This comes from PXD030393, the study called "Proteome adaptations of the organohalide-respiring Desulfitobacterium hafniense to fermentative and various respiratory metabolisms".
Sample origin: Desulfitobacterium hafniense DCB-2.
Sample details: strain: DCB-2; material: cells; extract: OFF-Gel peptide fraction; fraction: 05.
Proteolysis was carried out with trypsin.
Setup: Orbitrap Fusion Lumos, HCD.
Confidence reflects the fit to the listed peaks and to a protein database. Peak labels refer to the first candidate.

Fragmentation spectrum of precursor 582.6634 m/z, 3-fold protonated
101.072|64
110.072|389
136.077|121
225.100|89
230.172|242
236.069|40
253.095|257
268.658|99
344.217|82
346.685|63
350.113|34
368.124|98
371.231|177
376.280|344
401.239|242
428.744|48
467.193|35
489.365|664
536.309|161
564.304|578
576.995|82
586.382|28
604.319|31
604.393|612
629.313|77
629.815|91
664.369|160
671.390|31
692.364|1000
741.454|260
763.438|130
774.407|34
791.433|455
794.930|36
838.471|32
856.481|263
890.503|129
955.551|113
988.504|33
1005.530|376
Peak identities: 101.072 is Imm-Q, 110.072 is Imm-H, 136.077 is Imm-Y, 225.100 is int(DH-CO), 230.172 is cleaved tag, 253.095 is int(DH), 344.217 is b1, 368.124 is int(DHD), 371.231 is y4++, 376.280 is y1, 401.239 is b2, 428.744 is y5++, 467.193 is int(VDHD), 489.365 is y2, 536.309 is a3, 564.304 is b3, 586.382 is y3-H2O, 604.393 is y3, 629.313 is b9++, 629.815 is b9++ 13C, 664.369 is y9-H2O++, 692.364 is b4, 741.454 is y4, 763.438 is a5, 774.407 is b5-NH3, 791.433 is b5, 838.471 is y5-H2O, 856.481 is y5, 890.503 is b6, 955.551 is y6, 988.504 is b7-NH3, 1005.530 is b7
Call: [TMT6plex]-NGYQVVDHDLK[TMT6plex] (confidence 0.99)
Modifications: a TMT 6/10/11-plex tag on the N-terminus and a TMT 6/10/11-plex tag on K11; Theoretical neutral mass: 1744.9514 Da; Bond coverage: 10 of 10; Observed mass: 1744.968 Da